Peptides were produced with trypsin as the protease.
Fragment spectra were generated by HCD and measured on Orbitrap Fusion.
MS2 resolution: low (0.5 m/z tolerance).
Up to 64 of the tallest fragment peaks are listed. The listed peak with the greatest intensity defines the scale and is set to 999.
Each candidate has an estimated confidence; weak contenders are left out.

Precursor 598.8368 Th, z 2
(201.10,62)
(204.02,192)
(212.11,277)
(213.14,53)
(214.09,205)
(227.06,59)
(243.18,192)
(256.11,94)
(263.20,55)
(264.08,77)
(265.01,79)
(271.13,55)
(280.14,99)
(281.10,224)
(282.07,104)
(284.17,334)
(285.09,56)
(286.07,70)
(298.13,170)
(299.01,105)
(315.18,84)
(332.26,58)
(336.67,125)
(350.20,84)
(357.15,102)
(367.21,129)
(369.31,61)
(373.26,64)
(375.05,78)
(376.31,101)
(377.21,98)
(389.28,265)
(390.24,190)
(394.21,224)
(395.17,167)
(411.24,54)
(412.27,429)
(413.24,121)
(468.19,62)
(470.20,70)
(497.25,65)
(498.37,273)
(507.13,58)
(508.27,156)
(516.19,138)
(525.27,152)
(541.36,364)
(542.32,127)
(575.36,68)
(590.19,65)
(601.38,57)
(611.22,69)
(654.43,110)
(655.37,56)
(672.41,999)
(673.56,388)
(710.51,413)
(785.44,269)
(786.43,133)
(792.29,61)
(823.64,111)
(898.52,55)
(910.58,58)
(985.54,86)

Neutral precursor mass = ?
1195.659 Da, where the mass equals 2 times (m/z − 1.00728).

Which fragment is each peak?
389.28 is y3+; 575.36 is y4+; 672.41 is y5+; 336.67 is y5++; 785.44 is y6+; 898.52 is y7+; 985.54 is y8+; 212.11 is b2+; 412.27 is b4+; 525.27 is b5+; 243.18 is y2-H2O+; 654.43 is y5-H2O+; 281.10 is b3-H2O+; 394.21 is b4-H2O+; 508.27 is b5-NH3+; 271.13 is a3+; 413.24 is b4+ isotope; 673.56 is y5+ isotope; 786.43 is y6+ isotope

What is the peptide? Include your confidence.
{"NPSLLPWKEL": "99%"}

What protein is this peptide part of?
Glyceraldehyde-3-phosphate dehydrogenase GAPA1, chloroplastic (GAPA1, P25856), residues 141 to 150 (not unique: other genes encoding it, 1).